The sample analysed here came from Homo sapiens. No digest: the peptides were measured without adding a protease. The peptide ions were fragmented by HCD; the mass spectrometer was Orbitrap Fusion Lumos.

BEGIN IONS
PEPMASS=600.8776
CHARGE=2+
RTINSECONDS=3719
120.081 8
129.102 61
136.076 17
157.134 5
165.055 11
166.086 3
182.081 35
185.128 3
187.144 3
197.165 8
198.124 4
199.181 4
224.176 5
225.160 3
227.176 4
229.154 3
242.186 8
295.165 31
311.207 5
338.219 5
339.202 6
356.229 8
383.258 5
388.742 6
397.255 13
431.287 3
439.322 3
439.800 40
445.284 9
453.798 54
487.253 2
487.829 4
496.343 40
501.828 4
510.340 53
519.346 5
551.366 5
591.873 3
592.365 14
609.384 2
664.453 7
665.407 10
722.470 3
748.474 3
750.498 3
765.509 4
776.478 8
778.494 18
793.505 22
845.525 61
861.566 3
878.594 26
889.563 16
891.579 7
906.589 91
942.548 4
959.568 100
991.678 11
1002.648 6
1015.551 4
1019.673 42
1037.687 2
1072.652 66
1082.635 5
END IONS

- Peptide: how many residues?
  Residue count: 10.

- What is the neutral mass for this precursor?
  Result 1199.741 Da; calc: (m/z − 1.00728) × 2.

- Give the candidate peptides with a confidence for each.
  {"KLNPRLAILY": 0.99}

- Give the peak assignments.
  Y immonium = 136.08, int. LA-CO = 157.13, y1 = 182.08, int. LA = 185.13, int. IL-CO = 199.18, b2-H2O = 224.18, b2-NH3 = 225.16, int. IL = 227.18, b2 = 242.19, y2 = 295.17, b3-H2O = 338.22, b3-NH3 = 339.20, b3 = 356.23, b7-NH3^2 = 388.74, b7^2 = 397.26, b8-NH3^2 = 445.28, b8^2 = 453.80, b9-NH3^2 = 501.83, b9^2 = 510.34, int. PRLAI = 551.37, prec-H2O^2 = 591.87, y5 = 592.37, b5 = 609.38, int. PRLAIL = 664.45, b6 = 722.47, y6 = 748.47, a7 = 765.51, b7-NH3 = 776.48, b7 = 793.51, y7 = 845.53, a8 = 878.59, b8-NH3 = 889.56, b8 = 906.59, y8-NH3 = 942.55, y8 = 959.57, a9 = 991.68, b9-NH3 = 1002.65, b9 = 1019.67, y9 = 1072.65